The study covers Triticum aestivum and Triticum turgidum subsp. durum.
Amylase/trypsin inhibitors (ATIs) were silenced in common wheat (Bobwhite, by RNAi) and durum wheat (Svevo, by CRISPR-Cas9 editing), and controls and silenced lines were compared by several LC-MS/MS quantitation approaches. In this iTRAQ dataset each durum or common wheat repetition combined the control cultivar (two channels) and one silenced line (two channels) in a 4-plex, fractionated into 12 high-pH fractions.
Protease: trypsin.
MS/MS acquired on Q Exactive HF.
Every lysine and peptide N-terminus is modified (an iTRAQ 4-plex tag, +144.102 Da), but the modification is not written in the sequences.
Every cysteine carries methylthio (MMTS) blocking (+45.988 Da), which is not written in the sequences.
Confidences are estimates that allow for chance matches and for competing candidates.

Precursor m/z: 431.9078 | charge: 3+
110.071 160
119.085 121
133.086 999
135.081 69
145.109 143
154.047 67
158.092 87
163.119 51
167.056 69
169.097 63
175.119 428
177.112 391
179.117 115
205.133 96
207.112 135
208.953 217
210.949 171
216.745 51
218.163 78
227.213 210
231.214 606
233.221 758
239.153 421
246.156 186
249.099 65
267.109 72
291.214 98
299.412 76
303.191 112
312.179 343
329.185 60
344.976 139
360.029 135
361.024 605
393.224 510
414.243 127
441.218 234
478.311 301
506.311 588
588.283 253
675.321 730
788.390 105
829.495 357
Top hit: TFIISFEHR
ID confidence: high
Alternatives: -
Modified residues: only the fixed ones
Molecular formula: C58[13C]3H92N15[15N]O15
Monoisotopic mass: 1292.6999 Da
Error: +1.3 ppm
Cleavages seen: 8 of 8
Precursor neutral mass: 1292.702 Da
Interpreted peaks: y5 = 675.321, b3 = 506.311, b2 = 393.224, y1 = 175.119, y2 = 312.179, a3 = 478.311, y4 = 588.283, y3 = 441.218, b1 = 246.156, imm(H) = 110.071, tag ion = 145.109, y6 = 788.390, y1-NH3 = 158.092, a1 = 218.163